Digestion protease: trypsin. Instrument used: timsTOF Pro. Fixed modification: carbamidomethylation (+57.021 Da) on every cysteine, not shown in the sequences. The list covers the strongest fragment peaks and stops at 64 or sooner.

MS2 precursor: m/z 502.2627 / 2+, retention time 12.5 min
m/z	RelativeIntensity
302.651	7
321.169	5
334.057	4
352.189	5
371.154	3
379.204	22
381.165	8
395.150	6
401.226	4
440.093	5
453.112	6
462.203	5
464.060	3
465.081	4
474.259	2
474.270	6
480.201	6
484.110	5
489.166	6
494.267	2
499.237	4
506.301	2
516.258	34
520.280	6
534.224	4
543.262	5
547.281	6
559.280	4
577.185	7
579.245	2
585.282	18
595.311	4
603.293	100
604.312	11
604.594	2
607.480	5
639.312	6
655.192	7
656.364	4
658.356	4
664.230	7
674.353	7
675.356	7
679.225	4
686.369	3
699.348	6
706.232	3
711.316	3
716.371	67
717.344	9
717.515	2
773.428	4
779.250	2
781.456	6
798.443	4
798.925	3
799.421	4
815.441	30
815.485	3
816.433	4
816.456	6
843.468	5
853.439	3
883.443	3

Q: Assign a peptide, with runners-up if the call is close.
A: STVISHGFR, 0.99

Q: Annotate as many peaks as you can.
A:
* 379.204 = y3
* 401.226 = b4
* 499.237 = y4-17
* 516.258 = y4
* 585.282 = y5-18
* 603.293 = y5
* 699.348 = y6-17
* 716.371 = y6
* 815.441 = y7

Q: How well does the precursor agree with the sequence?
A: The error is -13.8 ppm relative to the theoretical m/z of 502.2696.

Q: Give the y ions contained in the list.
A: y3, y4, y5, y6 and y7.

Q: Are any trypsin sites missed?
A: None present.

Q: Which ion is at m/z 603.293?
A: The ion observed at m/z 603.293 is y5. It represents the last 5 residues (SHGFR), charge 1+.